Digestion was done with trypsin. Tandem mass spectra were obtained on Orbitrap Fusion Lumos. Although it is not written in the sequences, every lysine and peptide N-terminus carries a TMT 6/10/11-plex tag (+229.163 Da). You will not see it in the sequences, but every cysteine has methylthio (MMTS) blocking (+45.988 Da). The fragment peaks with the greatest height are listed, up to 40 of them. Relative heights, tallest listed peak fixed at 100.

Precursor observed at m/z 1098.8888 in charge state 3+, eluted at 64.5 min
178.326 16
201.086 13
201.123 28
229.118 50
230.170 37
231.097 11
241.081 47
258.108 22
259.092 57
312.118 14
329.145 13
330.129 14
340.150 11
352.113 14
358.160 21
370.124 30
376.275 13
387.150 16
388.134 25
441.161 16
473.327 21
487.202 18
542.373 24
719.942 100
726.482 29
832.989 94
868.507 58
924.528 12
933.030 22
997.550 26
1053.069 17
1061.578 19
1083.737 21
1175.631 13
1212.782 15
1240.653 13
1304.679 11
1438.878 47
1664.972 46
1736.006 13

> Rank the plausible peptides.
EEAQEEEVQEEAPEPEEKPRPK (fairly confident, 90%)

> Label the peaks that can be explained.
201.09 is int. EA; 201.12 is int. EV-CO; 229.12 is int. EV; 230.17 is tag ion; 231.10 is int. EE-CO; 241.08 is int. EE-H2O; 258.11 is int. QE; 259.09 is int. EE; 312.12 is int. EEA-H2O; 329.15 is int. EAQ; 330.13 is int. EEA; 340.15 is int. EEV-H2O; 358.16 is int. EEV; 370.12 is int. EEE-H2O; 376.28 is y(1); 387.15 is int. QEE; 388.13 is int. EEE; 473.33 is y(2); 487.20 is int. EEEV; 542.37 is y(5)++; 719.94 is y(8)++; 726.48 is y(4); 832.99 is y(10)++; 868.51 is y(11)++; 933.03 is y(12)++; 997.55 is y(13)++; 1053.07 is y(14)-NH3++; 1061.58 is y(14)++; 1083.74 is y(5); 1175.63 is y(16)++; 1212.78 is y(6); 1304.68 is y(18)++; 1438.88 is y(8); 1664.97 is y(10); 1736.01 is y(11)

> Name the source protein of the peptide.
Isoform B1e16 of Troponin T, fast skeletal muscle (Tnnt3, Q9QZ47-7), residues 17 to 38 (other genes whose proteins hold it: 1).

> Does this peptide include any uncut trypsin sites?
Zero.

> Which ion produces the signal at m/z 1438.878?
m/z 1438.878, ion y(8), the last 8 residues (PEEKPRPK), charge 1+.